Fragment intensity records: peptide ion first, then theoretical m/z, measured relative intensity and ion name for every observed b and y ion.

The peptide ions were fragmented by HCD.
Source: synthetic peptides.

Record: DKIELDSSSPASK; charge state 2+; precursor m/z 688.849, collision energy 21
147.113 100 y1
234.145 150 y2
244.129 619 b2
357.213 509 b3
402.235 420 y4
486.256 350 b4
489.267 180 y5
567.288 50 y11 2+
576.299 150 y6
599.340 410 b5
631.335 519 y12 2+
663.331 579 y7
714.367 519 b6
778.358 619 y8
801.399 110 b7
888.431 100 b8
891.442 529 y9
975.463 230 b9
1020.484 999 y10
1133.568 849 y11
1143.553 100 b11
1230.585 90 b12

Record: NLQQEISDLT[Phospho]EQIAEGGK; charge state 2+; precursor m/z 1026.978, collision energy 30
147.113 100 y1
204.134 130 y2
228.134 340 b2
261.156 809 y3
356.193 809 b3
390.198 529 y4
461.235 999 y5
484.251 410 b4
574.320 470 y6
613.294 959 b5
702.378 470 y7
726.378 340 b6
813.410 140 b7
831.421 310 y8
928.437 120 b8
1012.435 240 y9
1041.521 100 b9
1125.519 200 y10
1240.546 300 y11
1327.578 989 y12
1440.662 330 y13
1569.704 70 y14

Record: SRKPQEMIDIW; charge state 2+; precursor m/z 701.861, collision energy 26
205.097 160 y1
244.140 25 b2
318.181 123 y2
372.235 49 b3
429.219 62 b7 2+
433.208 12 y3
485.761 148 b8 2+
543.274 999 b9 2+
597.347 37 b5
599.816 617 b10 2+
726.389 49 b6
857.430 62 b7
970.514 123 b8
1085.541 284 b9
1198.625 111 b10

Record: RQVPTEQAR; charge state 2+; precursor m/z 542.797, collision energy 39
175.119 999 y1
246.156 130 y2
285.167 60 b2
374.215 130 y3
384.235 140 b3
582.336 60 b5
604.305 70 y5
701.358 250 y6
711.378 70 b6
928.485 70 y8

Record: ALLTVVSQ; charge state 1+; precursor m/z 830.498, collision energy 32
147.076 303 y1
185.128 999 b2
234.108 969 y2
298.213 666 b3
333.177 272 y3
399.260 969 b4
432.245 121 y4
498.329 605 b5
533.293 91 y5
597.397 61 b6

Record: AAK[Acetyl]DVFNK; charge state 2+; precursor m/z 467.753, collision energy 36
143.081 460 b2
147.113 390 y1
261.156 999 y2
313.187 450 b3
396.716 200 y6 2+
408.224 859 y3
428.214 190 b4
432.235 50 y7 2+
507.293 450 y4
527.282 50 b5
622.320 929 y5
792.425 390 y6
863.462 100 y7

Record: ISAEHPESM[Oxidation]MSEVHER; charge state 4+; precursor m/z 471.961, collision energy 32
175.119 330 y1
201.123 220 b2
221.114 320 y3 2+
270.648 260 y4 2+
304.162 310 y2
335.169 30 y5 2+
378.685 170 y6 2+
441.220 879 y3
444.206 100 y7 2+
449.860 60 y11 3+
495.547 170 y12 3+
517.723 30 y8 2+
538.262 40 b5
538.561 30 y13 3+
540.289 749 y4
561.239 120 y9 2+
562.240 170 y14 3+
591.251 500 y15 3+
625.761 40 y10 2+
669.331 739 y5
674.287 879 y11 2+
742.816 80 y12 2+
756.363 999 y6
807.338 30 y13 2+
887.404 340 y7
1034.439 20 y8
1121.471 80 y9
1250.514 30 y10
1347.567 30 y11